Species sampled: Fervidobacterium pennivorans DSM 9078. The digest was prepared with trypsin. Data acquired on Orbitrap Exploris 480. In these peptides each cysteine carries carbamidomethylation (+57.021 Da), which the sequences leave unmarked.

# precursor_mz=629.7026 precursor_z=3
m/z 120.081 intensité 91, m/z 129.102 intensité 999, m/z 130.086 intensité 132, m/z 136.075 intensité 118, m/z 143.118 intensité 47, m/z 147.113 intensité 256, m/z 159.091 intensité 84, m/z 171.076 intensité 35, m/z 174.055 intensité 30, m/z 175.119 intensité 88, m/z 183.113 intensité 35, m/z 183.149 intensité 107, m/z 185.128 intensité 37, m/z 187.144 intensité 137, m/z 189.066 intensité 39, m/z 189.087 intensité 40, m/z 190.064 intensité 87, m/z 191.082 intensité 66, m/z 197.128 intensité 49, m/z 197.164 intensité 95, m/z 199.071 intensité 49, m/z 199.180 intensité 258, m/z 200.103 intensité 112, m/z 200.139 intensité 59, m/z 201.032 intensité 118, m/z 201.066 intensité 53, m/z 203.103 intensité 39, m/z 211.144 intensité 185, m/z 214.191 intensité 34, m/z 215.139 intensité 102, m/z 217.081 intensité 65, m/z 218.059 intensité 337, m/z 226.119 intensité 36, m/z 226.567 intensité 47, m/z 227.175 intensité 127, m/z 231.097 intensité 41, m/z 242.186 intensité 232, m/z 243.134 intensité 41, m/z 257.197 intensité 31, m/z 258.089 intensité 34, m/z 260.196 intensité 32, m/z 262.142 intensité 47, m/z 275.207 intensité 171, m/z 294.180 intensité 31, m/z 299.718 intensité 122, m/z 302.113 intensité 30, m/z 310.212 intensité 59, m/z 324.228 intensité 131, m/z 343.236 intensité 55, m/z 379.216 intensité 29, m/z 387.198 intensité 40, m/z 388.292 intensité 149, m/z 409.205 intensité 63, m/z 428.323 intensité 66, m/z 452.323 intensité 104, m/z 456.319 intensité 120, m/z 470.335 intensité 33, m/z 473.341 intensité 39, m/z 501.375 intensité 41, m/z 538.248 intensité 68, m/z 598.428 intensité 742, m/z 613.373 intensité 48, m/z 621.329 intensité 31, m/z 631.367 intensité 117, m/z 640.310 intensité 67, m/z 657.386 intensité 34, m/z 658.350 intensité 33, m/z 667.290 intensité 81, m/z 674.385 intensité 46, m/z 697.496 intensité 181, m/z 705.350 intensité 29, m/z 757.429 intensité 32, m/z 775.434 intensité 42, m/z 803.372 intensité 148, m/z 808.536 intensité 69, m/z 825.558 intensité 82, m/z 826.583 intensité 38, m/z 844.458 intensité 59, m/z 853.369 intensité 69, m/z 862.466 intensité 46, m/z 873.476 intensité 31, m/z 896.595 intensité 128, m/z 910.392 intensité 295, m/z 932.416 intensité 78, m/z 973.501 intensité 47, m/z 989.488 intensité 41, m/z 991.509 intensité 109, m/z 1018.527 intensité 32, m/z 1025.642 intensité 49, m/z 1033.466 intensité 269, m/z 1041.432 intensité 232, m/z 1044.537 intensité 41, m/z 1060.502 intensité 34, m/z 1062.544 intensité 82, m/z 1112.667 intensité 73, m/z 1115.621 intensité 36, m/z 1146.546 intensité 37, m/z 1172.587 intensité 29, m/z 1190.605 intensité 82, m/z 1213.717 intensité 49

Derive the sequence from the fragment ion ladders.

With a charge of 3+, the precursor at m/z 629.7026 amounts to 1886.086 Da as a neutral molecule.

The y ladder begins at 19.018 (water plus a proton) and is read from the C-terminus:
y1 147.113: +128.095 = K
y2 275.207: +128.094 = K
y3 388.292: +113.085 = L/I
y4 501.375: +113.083 = L/I
y5 598.428: +97.053 = P
y6 697.496: +99.068 = V
y7 825.558: +128.062 = Q
y8 896.595: +71.037 = A
y9 1025.642: +129.047 = E
y10 1112.667: +87.025 = S
y11 1213.717: +101.050 = T
End of the y ladder to MH+: 673.38 = residues left unassigned

b-ion series, N-terminus onward, starting at 1.007 (a proton):
b2 242.186: +241.179 = a gap, perhaps K + L/I
b3 343.236: +101.050 = T
b4 456.319: +113.083 = L/I
b 674.385: +218.066 = a gap, perhaps A + M(+15.99), or M + S
b 775.434: +101.049 = T
b 862.466: +87.032 = S
b 991.509: +129.043 = E
b 1062.544: +71.035 = A
b 1190.605: +128.061 = Q

Result: <gap 241.179>TL<gap 218.066>TSEAQVPLLKK, incomplete where a mass is shown. L = Leu or Ile.

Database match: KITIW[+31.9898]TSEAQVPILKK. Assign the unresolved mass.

Gap 241.179 -> KI (241.179)
Gap 218.066 -> W[+31.9898] (218.069)
Its calculated mass is 1886.088 Da, and the precursor gives 1886.086.

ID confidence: high, 90%
Ions assigned: 147.113 is y1 | 275.207 is y2 | 388.292 is y3 | 501.375 is y4 | 598.428 is y5 | 299.718 is y5++ | 697.496 is y6 | 825.558 is y7 | 896.595 is y8 | 1025.642 is y9 | 1112.667 is y10 | 1213.717 is y11 | 242.186 is b2 | 343.236 is b3 | 456.319 is b4 | 674.385 is b5 | 775.434 is b6 | 862.466 is b7 | 991.509 is b8 | 1062.544 is b9 | 1190.605 is b10 | 129.102 is y1-H2O | 130.086 is y1-NH3 | 257.197 is y2-H2O | 808.536 is y7-NH3 | 757.429 is b6-H2O | 379.216 is b6-H2O++ | 844.458 is b7-H2O | 973.501 is b8-H2O | 1044.537 is b9-H2O | 1172.587 is b10-H2O | 214.191 is a2 | 428.323 is a4 | 310.212 is internal-VPI | 324.228 is internal-PIL | 452.323 is internal-PILK | 159.091 is W immonium